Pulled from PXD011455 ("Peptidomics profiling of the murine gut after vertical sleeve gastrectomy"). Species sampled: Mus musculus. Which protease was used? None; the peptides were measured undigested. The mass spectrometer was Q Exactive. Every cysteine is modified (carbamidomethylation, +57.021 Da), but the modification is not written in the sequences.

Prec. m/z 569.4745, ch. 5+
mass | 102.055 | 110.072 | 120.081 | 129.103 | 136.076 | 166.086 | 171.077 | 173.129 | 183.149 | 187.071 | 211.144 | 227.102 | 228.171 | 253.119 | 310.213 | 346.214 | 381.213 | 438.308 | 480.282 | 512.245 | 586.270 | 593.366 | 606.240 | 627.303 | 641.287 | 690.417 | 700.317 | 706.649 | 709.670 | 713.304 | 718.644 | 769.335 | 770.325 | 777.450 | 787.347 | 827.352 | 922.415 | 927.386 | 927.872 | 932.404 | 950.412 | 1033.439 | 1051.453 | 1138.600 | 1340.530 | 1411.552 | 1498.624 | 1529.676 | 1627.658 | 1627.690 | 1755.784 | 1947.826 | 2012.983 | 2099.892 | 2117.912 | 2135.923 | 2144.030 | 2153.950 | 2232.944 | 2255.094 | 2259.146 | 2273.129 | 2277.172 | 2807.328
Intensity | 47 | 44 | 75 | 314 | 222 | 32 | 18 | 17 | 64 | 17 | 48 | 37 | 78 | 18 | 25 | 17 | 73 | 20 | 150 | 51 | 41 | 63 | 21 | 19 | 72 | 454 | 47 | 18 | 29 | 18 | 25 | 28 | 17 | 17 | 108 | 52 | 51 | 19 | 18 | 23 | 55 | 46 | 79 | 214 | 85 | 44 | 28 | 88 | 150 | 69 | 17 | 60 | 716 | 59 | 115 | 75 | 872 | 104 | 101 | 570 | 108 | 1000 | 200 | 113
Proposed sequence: YERHNSYTCEATHKTSTSPIVKSF
Conf.: 99%
Modifications: only the fixed ones | Theoretical neutral mass: 2842.3344 Da | Precursor mass error: +0.6 ppm | Bonds covered: 14 of 23
Ion assignments: 166.086 [y1]; 253.119 [y2]; 381.213 [y3]; 480.282 [y4]; 593.366 [y5]; 690.417 [y6]; 777.450 [y7]; 2144.030 [y19]; 586.270 [b4]; 700.317 [b5]; 787.347 [b6]; 950.412 [b7]; 1051.453 [b8]; 1340.530 [b10]; 1411.552 [b11]; 2153.950 [b18]; 718.644 [b18 3+]; 769.335 [b6-H2O]; 770.325 [b6-NH3]; 932.404 [b7-H2O]; 1033.439 [b8-H2O]; 1947.826 [b16-H2O]; 2135.923 [b18-H2O]; 922.415 [a7]; 310.213 [internal-PIV]; 438.308 [internal-PIVK]; 102.055 [immonium E]; 110.072 [immonium H]; 120.081 [immonium F]; 136.076 [immonium Y]